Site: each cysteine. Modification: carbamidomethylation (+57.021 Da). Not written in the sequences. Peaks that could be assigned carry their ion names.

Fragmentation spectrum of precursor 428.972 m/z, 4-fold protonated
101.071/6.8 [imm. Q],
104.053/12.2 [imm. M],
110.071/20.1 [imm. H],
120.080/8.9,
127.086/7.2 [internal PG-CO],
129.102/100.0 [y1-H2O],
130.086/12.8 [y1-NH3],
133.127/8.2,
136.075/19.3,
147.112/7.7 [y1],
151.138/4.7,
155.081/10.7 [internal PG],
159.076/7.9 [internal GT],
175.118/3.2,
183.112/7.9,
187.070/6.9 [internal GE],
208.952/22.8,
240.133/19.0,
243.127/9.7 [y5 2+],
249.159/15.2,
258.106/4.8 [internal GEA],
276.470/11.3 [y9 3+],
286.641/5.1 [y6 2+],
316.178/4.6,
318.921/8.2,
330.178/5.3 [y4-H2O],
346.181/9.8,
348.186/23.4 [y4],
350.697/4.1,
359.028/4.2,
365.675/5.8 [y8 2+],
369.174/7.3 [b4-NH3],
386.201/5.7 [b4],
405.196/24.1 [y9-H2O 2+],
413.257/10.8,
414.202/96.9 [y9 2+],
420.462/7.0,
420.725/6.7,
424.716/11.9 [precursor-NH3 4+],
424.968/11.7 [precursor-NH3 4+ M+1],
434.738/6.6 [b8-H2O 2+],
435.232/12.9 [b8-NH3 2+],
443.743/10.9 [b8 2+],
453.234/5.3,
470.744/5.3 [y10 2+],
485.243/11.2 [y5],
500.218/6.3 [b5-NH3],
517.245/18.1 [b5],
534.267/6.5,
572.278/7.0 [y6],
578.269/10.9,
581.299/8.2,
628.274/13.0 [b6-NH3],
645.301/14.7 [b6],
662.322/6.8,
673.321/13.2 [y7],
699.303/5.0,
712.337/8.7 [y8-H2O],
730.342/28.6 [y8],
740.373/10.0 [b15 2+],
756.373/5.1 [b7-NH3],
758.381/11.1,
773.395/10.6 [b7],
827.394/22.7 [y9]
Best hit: KGEAMQKLPGTSHGGSK
Est. probability: 99%
Modifications: none
Monoisotopic mass: 1711.8676 Da
Intensity explained: 74%
From protein: Structural maintenance of chromosomes flexible hinge domain-containing protein 1 (SMCHD1, A6NHR9)
Protein positions: 726-742

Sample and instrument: Biological source: Homo sapiens. The digestion used trypsin. The spectra were recorded with HCD fragmentation.